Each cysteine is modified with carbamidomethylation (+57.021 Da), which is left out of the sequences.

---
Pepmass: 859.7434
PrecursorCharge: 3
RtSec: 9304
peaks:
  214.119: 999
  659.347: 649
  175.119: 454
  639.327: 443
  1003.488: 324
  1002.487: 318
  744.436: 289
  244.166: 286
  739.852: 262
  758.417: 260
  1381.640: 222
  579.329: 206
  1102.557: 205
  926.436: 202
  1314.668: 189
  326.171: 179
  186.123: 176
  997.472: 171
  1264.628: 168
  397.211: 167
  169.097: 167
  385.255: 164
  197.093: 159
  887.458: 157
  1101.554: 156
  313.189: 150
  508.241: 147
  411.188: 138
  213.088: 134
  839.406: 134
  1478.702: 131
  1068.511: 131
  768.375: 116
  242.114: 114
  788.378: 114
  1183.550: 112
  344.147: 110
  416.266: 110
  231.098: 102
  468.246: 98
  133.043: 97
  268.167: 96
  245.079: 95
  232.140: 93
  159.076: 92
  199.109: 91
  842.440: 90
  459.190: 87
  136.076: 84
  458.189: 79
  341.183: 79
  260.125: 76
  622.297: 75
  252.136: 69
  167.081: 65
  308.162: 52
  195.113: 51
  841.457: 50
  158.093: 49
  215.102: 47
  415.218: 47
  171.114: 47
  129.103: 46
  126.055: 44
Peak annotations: 175.119: y1 +R; 639.327: y5; 768.375: y6 +E; 839.406: y7 +A; 926.436: y8 +S; 997.472: y9 +A; 1068.511: y10 +A; 1183.550: y11 +D; 1381.640: y13 +PT; 1478.702: y14 +P; 739.852: y14^2+; 788.378: y15^2+ +P; 231.098: b2 +ET; 415.218: b4 +IA; 158.093: y1-17; 622.297: y5-17; 213.088: b2-18; 326.171: b3-18; 397.211: b4-18; 468.246: b5-18; 242.114: internal-TAS-18; 260.125: internal-TAS; 411.188: internal-PPTD; 508.241: internal-PPPTD; 133.043: imm(C(cam)); 136.076: imm(Y)
Likeliest peptide: ETIAACPTASPPPTDAASAEPYGFR
Estimated probability: 99%
Chemical formula: C112H169N29O39S | Bonds covered: 13 of 24 | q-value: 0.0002 | Source protein: Microtubule associated protein 1B (MAP1B, A0ABI7Y8G7) | Taxon: Felis catus | Observed mass: 2576.208 Da | Order not fixed by the main ion series: E1-T2, I3-A4, A5-S10, P13-T14, P21-F24

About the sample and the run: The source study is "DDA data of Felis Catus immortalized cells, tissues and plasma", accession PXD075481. The origin of the sample is Felis catus. Sample details: material: brain tissue; health: healthy. Digestion of the proteins employed trypsin. MS/MS on Q Exactive HF, fragmentation by HCD.